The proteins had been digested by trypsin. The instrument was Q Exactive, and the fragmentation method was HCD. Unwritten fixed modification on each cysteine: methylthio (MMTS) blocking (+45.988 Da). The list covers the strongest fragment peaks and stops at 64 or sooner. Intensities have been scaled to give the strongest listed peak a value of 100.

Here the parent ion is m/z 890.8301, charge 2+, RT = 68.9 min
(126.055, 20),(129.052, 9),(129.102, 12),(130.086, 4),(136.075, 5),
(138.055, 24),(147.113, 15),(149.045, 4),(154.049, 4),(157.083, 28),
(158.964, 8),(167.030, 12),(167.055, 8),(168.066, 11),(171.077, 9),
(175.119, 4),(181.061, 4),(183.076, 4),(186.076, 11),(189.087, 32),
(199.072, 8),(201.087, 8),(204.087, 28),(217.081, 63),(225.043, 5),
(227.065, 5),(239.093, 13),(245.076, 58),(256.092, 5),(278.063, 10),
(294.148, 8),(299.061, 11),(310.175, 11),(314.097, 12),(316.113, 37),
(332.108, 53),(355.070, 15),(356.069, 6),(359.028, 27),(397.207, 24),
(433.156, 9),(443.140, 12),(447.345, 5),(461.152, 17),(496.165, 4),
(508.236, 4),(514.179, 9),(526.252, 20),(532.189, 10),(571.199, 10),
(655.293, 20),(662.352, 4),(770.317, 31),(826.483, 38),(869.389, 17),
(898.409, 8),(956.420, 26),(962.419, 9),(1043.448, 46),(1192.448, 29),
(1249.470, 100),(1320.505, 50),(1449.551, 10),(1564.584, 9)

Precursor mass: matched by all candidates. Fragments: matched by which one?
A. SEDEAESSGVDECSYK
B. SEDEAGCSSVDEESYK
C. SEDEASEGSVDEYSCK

B, peptide SEDEAGCSSVDEESYK. For the b and y ions, the match counts are 11 for A, 18 for B and 9 for C.

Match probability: 99%
Peak annotations:
mz,ion
129.102,y1-H2O
130.086,y1-NH3
136.075,imm Y
147.113,y1
183.076,internal EA-H2O
189.087,a2
199.072,b2-H2O
201.087,internal EA
217.081,b2
227.065,internal ED-H2O
245.076,internal ED
278.063,internal AGC
310.175,y2
314.097,b3-H2O
316.113,internal DEA
332.108,b3
397.207,y3
433.156,a4
443.140,b4-H2O
461.152,b4
508.236,y4-H2O
514.179,b5-H2O
526.252,y4
532.189,b5
571.199,b6-H2O
655.293,y5
770.317,y6
869.389,y7
956.420,y8
1043.448,y9
1192.448,y10
1249.470,y11
1320.505,y12
1449.551,y13
1564.584,y14